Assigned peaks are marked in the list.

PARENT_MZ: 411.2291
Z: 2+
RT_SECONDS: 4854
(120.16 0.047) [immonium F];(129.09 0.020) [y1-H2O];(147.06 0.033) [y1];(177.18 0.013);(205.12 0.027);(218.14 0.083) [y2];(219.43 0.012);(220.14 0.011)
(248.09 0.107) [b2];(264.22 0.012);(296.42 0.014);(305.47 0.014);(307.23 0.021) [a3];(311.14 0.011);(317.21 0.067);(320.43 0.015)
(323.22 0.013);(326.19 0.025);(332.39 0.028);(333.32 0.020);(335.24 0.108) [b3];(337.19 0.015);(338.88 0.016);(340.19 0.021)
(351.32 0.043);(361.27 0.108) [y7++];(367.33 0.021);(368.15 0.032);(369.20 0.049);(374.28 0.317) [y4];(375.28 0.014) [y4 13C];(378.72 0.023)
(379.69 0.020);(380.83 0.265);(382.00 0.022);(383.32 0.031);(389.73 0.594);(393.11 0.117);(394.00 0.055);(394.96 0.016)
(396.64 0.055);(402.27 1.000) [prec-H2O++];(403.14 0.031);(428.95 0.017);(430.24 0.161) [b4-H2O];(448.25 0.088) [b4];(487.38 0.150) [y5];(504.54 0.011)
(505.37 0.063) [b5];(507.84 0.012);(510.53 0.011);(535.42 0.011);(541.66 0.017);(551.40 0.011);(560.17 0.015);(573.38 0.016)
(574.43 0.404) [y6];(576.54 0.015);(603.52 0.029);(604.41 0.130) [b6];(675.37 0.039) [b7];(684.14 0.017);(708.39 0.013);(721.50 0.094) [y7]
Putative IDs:
1) (+43.01)-GFSLGVAK 90%
Modifications: carbamylation on the N-terminus
Molecular formula: C37H60N10O11
Precursor error: -0.8 ppm
Explained intensity: 61%
Backbone bonds with an ion: 7 of 7
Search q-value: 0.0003
Protein's organism: Bacillus subtilis

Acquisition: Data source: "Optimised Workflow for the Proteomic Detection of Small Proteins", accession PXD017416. Material from Bacillus subtilis subsp. subtilis str. 168 was analysed. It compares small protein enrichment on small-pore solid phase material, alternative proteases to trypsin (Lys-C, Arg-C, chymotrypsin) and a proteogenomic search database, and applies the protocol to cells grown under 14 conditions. The sample: strain: 168 trp+; material: cells; extract: Lys-C digest; method: LTQ Orbitrap Elite, CID. The digest was prepared with trypsin. Fragmentation = CID. MS2 resolution: low (0.5 m/z tolerance).